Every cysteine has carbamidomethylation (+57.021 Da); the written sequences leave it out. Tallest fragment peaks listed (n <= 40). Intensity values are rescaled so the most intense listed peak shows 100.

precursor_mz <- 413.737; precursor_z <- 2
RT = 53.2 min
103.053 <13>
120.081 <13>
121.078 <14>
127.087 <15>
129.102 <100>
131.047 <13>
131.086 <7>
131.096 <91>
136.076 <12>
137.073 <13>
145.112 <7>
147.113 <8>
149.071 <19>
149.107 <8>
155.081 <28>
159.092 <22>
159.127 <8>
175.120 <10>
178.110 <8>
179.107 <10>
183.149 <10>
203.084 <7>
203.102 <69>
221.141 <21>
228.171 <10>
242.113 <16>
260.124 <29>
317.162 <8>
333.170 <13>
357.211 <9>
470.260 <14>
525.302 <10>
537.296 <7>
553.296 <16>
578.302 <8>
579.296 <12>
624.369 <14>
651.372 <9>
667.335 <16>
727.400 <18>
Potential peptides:
* VKEPLGPS - very strong, 98%
Calculated monoisotopic mass: 825.4596 Da; Share of listed intensity explained: 24%; Measured neutral mass: 825.459 Da; Termini: one end was not made by the enzyme
Identified fragments: 203.102 (y(2)) | 260.124 (y(3)) | 727.400 (y(7)) | 242.113 (y(3)-H2O) | 624.369 (b(6)) | 470.260 (y(5)) | 228.171 (b(2)) | 357.211 (b(3))

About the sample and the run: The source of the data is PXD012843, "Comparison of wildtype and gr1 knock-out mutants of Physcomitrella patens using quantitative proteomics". The sample was taken from Physcomitrium patens. 15N metabolic labelling of protonema, mill homogenisation, SDS extraction, FASP tryptic digestion; nanoLC C18 50 cm gradient on Q Exactive Plus, positive mode, top-12 HCD data-dependent acquisition. Sample details: material: protonema; treatment: low light; mixed genotypes: wild type background (plastid roGFP2 sensor line) and gr1 knockout. The sample was digested using trypsin. Fragment ions were generated by HCD.